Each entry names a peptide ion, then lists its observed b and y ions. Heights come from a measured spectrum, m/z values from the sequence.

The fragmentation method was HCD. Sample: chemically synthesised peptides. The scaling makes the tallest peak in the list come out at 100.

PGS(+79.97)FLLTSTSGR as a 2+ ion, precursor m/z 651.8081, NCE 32
    mz 155.081 intens 11 = b2
    mz 175.119 intens 24 = y1
    mz 232.140 intens 3 = y2
    mz 319.172 intens 6 = y3
    mz 322.080 intens 14 = b3
    mz 420.220 intens 9 = y4
    mz 507.252 intens 30 = y5
    mz 582.232 intens 5 = b5
    mz 608.300 intens 84 = y6
    mz 721.384 intens 100 = y7
    mz 834.468 intens 48 = y8
    mz 981.536 intens 20 = y9
    mz 1148.535 intens 3 = y10

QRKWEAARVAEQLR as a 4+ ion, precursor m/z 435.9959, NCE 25
    mz 175.119 intens 11 = y1
    mz 285.167 intens 3 = b2
    mz 288.203 intens 6 = y2
    mz 300.174 intens 11 = b4(2+)
    mz 342.858 intens 3 = b8(3+)
    mz 364.696 intens 8 = b5(2+)
    mz 413.262 intens 19 = b3
    mz 416.262 intens 11 = y3
    mz 435.733 intens 67 = b7(2+)
    mz 442.574 intens 8 = b11(3+)
    mz 443.574 intens 11 = y11(3+)
    mz 471.778 intens 14 = y8(2+)
    mz 485.260 intens 8 = b12(3+)
    mz 486.272 intens 11 = y12(3+)
    mz 507.296 intens 100 = y9(2+)
    mz 538.306 intens 11 = y13(3+)
    mz 545.304 intens 6 = y4
    mz 563.317 intens 6 = b9(2+)
    mz 571.817 intens 56 = y10(2+)
    mz 616.341 intens 3 = y5
    mz 663.357 intens 3 = b11(2+)
    mz 664.857 intens 8 = y11(2+)
    mz 727.387 intens 6 = b12(2+)

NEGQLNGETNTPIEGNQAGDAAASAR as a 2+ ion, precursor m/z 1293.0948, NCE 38
    mz 175.119 intens 24 = y1
    mz 244.093 intens 42 = b2
    mz 246.156 intens 9 = y2
    mz 301.114 intens 18 = b3
    mz 333.188 intens 16 = y3
    mz 404.225 intens 18 = y4
    mz 429.173 intens 19 = b4
    mz 475.262 intens 14 = y5
    mz 542.257 intens 6 = b5
    mz 546.299 intens 100 = y6
    mz 656.300 intens 1 = b6
    mz 661.326 intens 7 = y7
    mz 718.348 intens 26 = y8
    mz 789.385 intens 22 = y9
    mz 917.444 intens 12 = y10
    mz 1031.486 intens 9 = y11
    mz 1088.508 intens 46 = y12
    mz 1217.551 intens 23 = y13
    mz 1330.635 intens 4 = y14
    mz 1427.687 intens 69 = y15
    mz 1528.735 intens 6 = y16
    mz 1642.778 intens 7 = y17
    mz 1743.826 intens 8 = y18
    mz 1929.890 intens 3 = y20

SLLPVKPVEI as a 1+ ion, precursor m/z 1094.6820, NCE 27
    mz 201.123 intens 11 = b2
    mz 314.207 intens 26 = b3
    mz 411.260 intens 34 = b4
    mz 457.266 intens 37 = y4
    mz 510.329 intens 34 = b5
    mz 585.361 intens 61 = y5
    mz 638.424 intens 17 = b6
    mz 735.476 intens 13 = b7
    mz 781.482 intens 100 = y7
    mz 834.545 intens 21 = b8
    mz 894.566 intens 21 = y8
    mz 963.587 intens 31 = b9

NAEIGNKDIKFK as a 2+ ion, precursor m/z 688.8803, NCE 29
    mz 147.113 intens 31 = y1
    mz 186.087 intens 72 = b2
    mz 294.181 intens 21 = y2
    mz 315.130 intens 70 = b3
    mz 428.214 intens 9 = b4
    mz 475.277 intens 7 = y8(2+)
    mz 531.819 intens 21 = y9(2+)
    mz 596.340 intens 35 = y10(2+)
    mz 631.859 intens 33 = y11(2+)
    mz 892.525 intens 16 = y7
    mz 949.547 intens 100 = y8
    mz 1062.631 intens 65 = y9
    mz 1083.579 intens 9 = b10
    mz 1191.673 intens 19 = y10
    mz 1230.648 intens 13 = b11